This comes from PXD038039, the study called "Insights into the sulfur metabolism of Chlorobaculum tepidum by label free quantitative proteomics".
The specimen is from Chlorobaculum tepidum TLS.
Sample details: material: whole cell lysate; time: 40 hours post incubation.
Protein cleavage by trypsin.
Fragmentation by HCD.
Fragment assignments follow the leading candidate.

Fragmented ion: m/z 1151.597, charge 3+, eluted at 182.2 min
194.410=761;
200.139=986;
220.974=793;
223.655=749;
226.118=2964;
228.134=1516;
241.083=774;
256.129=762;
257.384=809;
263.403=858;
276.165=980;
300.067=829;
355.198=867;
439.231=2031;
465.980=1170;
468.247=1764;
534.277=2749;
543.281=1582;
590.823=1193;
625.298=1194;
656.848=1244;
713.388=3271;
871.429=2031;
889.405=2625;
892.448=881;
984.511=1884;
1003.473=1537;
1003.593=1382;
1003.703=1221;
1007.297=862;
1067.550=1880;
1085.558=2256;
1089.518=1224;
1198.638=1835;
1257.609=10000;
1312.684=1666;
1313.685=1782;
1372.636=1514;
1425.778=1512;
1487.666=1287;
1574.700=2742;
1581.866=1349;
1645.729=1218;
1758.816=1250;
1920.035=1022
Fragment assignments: 1257.609 y11; 713.388 b12(2+); 534.277 b9-H2O(2+); 1574.700 y14; 889.405 y7; 1085.558 b9; 439.231 y3; 871.429 b7; 984.511 b8; 1067.550 b9-H2O; 1198.638 b10; 1313.685 b11+i; 1312.684 b11; 543.281 b9(2+); 228.134 int IN; 1372.636 y12; 1425.778 b12; 1581.866 b14; 1487.666 y13; 1758.816 y16; 656.848 b11(2+); 1089.518 y9; 1645.729 y15; 625.298 y5; 590.823 b10-H2O(2+); 200.139 int IN-CO; 276.165 y2; 256.129 int PAS
Best hit: RQISEEQLTINIVGILASDDPASITYADYTR
Probability: 90%
Bonds covered: 18 of 30